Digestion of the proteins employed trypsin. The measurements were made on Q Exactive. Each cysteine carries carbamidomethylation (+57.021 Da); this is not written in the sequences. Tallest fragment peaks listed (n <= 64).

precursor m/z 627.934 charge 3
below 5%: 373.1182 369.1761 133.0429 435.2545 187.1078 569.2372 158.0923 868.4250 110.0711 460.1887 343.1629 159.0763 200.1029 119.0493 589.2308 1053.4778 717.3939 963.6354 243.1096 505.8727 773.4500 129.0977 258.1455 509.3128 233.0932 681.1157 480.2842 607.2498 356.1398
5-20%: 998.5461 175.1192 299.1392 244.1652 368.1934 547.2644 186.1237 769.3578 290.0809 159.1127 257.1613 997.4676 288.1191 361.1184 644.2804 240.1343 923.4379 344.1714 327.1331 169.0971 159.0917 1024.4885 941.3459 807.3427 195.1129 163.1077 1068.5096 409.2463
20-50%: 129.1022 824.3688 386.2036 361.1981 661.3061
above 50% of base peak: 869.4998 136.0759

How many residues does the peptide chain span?
Residue count: 15.

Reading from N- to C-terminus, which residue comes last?
Arginine, R.

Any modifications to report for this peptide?
No.

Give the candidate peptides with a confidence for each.
YYGGQCETVYNGEWR
ID confidence: confident
Competing matches: -

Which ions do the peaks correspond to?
{"imm. C(cam)": 133.0429, "imm. Y": 136.0759, "y1-NH3+": 158.0923, "imm. W": 159.0917, "y1+": 175.1192, "internal GGQ": 243.1096, "a2+": 299.1392, "b2+": 327.1331, "y2-NH3+": 344.1714, "y2+": 361.1981, "y4+": 547.2644, "b5+": 569.2372, "y5-NH3+": 644.2804, "y5+": 661.3061, "y6-NH3+": 807.3427, "y6+": 824.3688, "y7+": 923.4379, "b8-H2O+": 941.3459, "y8+": 1024.4885}

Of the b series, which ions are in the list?
b2 and b5.

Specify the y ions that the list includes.
y1, y2, y4, y5, y6, y7 and y8.